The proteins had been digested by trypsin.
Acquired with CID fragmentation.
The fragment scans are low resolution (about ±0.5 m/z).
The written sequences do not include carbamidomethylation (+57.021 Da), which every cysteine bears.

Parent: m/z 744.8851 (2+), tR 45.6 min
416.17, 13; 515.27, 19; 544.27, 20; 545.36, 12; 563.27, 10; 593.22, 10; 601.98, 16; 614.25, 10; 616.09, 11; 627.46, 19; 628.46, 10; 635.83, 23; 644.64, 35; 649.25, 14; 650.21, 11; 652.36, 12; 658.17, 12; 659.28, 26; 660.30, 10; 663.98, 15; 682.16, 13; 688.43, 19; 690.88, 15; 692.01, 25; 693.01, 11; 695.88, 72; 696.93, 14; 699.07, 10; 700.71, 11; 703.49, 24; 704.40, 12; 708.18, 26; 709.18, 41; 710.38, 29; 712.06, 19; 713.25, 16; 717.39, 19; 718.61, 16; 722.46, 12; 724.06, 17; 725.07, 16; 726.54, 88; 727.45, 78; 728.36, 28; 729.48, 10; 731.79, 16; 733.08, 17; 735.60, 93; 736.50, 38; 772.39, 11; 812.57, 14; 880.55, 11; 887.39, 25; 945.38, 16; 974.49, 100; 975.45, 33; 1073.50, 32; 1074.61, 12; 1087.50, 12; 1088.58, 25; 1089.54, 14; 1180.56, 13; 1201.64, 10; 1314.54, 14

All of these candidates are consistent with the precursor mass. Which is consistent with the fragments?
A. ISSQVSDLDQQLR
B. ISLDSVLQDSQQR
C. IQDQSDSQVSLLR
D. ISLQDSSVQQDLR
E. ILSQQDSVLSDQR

Candidate A. Number of matched b and y ions: 15 for A, 4 for B, 4 for C, 6 for D and 4 for E.

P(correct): 99%
Identified fragments:
544.27,y4
659.28,y5
772.39,y6
887.39,y7
974.49,y8
1073.50,y9
644.64,y11++
688.43,y12++
515.27,b5
717.39,b7
945.38,b9
1314.54,b12
416.17,b4 or y3
1201.64,y10 or b11
735.60,parent-H2O++
660.30,y5 isotope
975.45,y8 isotope
1074.61,y9 isotope